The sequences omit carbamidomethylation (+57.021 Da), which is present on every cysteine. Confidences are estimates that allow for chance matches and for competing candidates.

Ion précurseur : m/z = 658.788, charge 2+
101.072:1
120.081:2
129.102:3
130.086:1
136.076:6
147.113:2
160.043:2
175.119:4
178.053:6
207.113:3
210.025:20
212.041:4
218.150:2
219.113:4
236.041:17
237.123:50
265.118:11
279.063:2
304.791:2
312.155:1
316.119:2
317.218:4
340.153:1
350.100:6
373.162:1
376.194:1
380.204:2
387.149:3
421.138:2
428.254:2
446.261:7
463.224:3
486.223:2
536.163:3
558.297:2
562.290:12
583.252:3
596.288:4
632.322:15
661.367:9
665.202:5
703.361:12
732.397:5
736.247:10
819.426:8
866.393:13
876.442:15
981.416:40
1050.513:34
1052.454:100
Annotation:
ion	m/z
y1 +K	147.113
y2 +A	218.150
y3 +V	317.218
y4 +E	446.261
y6 +GE	632.322
y7 +A	703.361
y8 +M[Dioxidation]	866.393
y9 +D	981.416
y10 +A	1052.454
b2 +TY	265.118
y1-18	129.102
y1-17	130.086
y4-18	428.254
a2	237.123
int DM[Dioxidation]	279.063
int ADM[Dioxidation]	350.100
int AGEE	387.149
int ADM[Dioxidation]A	421.138
imm Y	136.076
Leading candidate: TYADM[Dioxidation]AGEEVAK
Conf.: strong, 90%
Modified residues: dioxidation on M5
Chemical formula: C54H85N13O23S
Share of listed intensity explained: 60%
Backbone bonds with an ion: 9 of 11
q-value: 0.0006
From protein: CR057 protein (CHLRE_03g172300v5, Q84X74)
Taxon: Chlamydomonas reinhardtii
Stretches of unproven order: T1-Y2, G7-E8

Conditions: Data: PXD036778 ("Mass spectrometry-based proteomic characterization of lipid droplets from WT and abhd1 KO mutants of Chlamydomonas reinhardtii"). Sample source (organism): Chlamydomonas reinhardtii. Conditions of this sample: material: isolated lipid droplets; treatment: nitrogen starvation; genotype: abhd1-2 knockout. Peptides were generated by digestion with trypsin. Instrument = Q Exactive HF.